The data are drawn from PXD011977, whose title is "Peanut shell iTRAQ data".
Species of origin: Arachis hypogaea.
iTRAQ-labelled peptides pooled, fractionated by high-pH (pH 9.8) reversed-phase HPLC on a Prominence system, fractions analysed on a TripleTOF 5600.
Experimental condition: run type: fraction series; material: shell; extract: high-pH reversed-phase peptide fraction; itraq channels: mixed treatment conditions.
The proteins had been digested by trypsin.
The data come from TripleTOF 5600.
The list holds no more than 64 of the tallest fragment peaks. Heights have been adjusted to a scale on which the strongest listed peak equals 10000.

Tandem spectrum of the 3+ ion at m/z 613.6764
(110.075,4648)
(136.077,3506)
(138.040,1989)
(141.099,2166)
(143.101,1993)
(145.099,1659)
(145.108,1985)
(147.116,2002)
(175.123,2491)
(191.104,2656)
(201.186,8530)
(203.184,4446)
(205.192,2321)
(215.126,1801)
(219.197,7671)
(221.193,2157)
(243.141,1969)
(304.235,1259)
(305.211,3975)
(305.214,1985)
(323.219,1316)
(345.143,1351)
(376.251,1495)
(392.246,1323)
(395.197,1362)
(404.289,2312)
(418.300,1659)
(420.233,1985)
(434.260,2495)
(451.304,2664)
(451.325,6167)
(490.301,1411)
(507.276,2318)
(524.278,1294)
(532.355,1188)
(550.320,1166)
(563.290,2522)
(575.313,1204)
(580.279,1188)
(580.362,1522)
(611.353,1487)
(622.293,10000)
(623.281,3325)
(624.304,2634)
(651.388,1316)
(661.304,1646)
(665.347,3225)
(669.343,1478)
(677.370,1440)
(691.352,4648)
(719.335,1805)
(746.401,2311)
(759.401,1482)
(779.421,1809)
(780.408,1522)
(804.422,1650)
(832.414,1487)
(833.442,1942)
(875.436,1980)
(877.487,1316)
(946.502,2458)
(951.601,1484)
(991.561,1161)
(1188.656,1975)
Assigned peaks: [(451.325, "y1 +K[+304.2054]"), (580.362, "y2 +E"), (651.388, "y3 +A"), (434.260, "b1 +[+304.2054]-E"), (563.290, "b2 +E"), (691.352, "b3 +Q"), (946.502, "b6 +LAA"), (1188.656, "b8 +LE"), (305.211, "cleaved tag")]
Matches:
1) [+304.2054]-EEQLAALEAEK[+304.2054] (highly likely, 90%)
Modified residues: an iTRAQ 8-plex tag on the N-terminus and an iTRAQ 8-plex tag on K11; Precursor mass error: -9.4 ppm; Explained intensity: 18%